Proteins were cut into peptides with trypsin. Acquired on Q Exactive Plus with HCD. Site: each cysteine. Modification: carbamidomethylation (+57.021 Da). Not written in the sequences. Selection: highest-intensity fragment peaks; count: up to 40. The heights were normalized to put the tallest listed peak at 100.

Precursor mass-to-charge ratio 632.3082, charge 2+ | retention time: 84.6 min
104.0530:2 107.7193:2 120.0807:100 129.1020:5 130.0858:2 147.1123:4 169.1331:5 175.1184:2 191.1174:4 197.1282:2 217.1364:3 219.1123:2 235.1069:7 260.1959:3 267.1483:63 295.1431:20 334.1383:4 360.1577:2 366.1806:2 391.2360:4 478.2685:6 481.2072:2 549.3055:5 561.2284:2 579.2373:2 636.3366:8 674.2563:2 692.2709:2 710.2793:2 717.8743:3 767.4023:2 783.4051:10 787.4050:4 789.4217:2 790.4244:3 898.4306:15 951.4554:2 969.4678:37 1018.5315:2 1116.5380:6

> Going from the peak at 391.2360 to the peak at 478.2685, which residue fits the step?
The gap amounts to 87.0325; the matching residue is serine (S) at residue mass 87.0320.

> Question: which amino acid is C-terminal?
K, lysine.

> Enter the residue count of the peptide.
11 residues in total.

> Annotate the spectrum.
147.1123 -> y(1) +K | 260.1959 -> y(2) +I | 391.2360 -> y(3) +M | 478.2685 -> y(4) +S | 549.3055 -> y(5) +A | 636.3366 -> y(6) +S | 783.4051 -> y(7) +F | 898.4306 -> y(8) +D | 969.4678 -> y(9) +A | 1116.5380 -> y(10) +F | 295.1431 -> b(2) +FF | 366.1806 -> b(3) +A | 481.2072 -> b(4) +D | 129.1020 -> y(1)-H2O | 130.0858 -> y(1)-NH3 | 951.4554 -> y(9)-H2O | 267.1483 -> a(2) | 191.1174 -> internal-FA-CO | 219.1123 -> internal-FA | 235.1069 -> internal-FS | 334.1383 -> internal-FAD | 104.0530 -> M immonium | 120.0807 -> F immonium

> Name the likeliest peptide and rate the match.
#1 FFADFSASMIK - confident, 99%